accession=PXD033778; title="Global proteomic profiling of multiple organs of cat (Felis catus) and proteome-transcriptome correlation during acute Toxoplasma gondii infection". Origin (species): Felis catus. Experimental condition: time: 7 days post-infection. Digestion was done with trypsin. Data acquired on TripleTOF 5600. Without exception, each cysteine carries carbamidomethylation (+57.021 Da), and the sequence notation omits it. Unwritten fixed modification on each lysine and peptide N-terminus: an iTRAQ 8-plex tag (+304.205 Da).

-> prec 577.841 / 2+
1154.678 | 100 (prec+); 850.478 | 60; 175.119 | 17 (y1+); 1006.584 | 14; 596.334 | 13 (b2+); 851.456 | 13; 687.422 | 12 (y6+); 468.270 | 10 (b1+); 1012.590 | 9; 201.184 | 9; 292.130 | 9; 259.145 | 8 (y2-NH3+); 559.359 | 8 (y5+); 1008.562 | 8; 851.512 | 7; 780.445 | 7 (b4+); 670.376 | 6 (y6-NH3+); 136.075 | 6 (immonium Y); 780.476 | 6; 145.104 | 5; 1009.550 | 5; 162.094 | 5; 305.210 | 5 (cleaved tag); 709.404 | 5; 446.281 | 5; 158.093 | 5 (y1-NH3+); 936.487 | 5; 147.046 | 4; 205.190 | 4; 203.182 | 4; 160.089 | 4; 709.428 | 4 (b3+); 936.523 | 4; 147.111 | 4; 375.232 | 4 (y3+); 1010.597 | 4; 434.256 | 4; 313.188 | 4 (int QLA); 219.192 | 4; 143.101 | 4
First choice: YQLAVTR
Conf.: 98%
Molecular formula: C45[13C]7H87N14[15N]O14
Calculated monoisotopic mass: 1153.6762 Da
Explained intensity: 50%
Taxon: Felis catus
Observed mass: 1153.667 Da